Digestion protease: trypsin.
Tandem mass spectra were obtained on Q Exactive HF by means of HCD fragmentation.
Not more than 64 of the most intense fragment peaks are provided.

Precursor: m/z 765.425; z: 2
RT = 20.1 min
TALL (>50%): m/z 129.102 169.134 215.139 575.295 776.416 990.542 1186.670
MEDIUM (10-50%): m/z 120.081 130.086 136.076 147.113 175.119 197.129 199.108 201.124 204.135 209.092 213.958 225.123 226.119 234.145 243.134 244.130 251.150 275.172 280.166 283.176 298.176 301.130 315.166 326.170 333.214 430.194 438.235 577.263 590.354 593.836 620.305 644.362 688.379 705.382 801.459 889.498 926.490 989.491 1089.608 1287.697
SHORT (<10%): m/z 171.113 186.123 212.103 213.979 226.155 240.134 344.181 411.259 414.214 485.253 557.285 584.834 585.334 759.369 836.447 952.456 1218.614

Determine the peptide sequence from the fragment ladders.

Charge 2+ and m/z 765.425 put the neutral mass of the precursor at 1528.835 Da.

The y series goes from the C-terminus, and its starting value is water plus a proton (19.018):
y1 147.113: +128.095 = K
y2 234.145: +87.032 = S
y3 333.214: +99.069 = V
y ion 590.354: +257.140 = a gap, perhaps E + K, or R + T
y ion 705.382: +115.028 = D
y ion 776.416: +71.034 = A
y ion 889.498: +113.082 = L/I
y ion 990.542: +101.044 = T
y ion 1089.608: +99.066 = V
y ion 1186.670: +97.062 = P
MH+ exceeds the last y ion by 343.17, corresponding to a gap that this step does not resolve

Stepping through the b ions from the N-terminus, beginning from a proton (1.007):
b2 243.134: +242.127 = a gap, perhaps E + L/I, or K + N
b3 344.181: +101.047 = T

Partial sequence: [gap 242.127]TPVTLAD[gap 257.140]VSK. Read L as L or I.

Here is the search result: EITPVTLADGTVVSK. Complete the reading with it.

242.127 = EI (calculated 242.127)
257.140 = GTV (calculated 257.138)
Peptide mass: 1528.835 Da (calculated).

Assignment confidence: 99%
Interpreted peaks: y1-H2O (129.102); y1-NH3 (130.086); y1 (147.113); internal-PV-CO (169.134); internal-TP-CO (171.113); internal-PV (197.129); internal-TP (199.108); internal-VT (201.124); a2 (215.139); b2-H2O (225.123); y2 (234.145); b2 (243.134); internal-TPV-H2O (280.166); internal-TPV (298.176); b3-H2O (326.170); y3 (333.214); b3 (344.181); internal-ITPV (411.259); y12-H2O++ (584.834); y12-H2O++ isotope (585.334); y6 (590.354); y12++ (593.836); y13++ (644.362); y7 (705.382); y8 (776.416); y9 (889.498); y10 (990.542); y11 (1089.608); y12 (1186.670)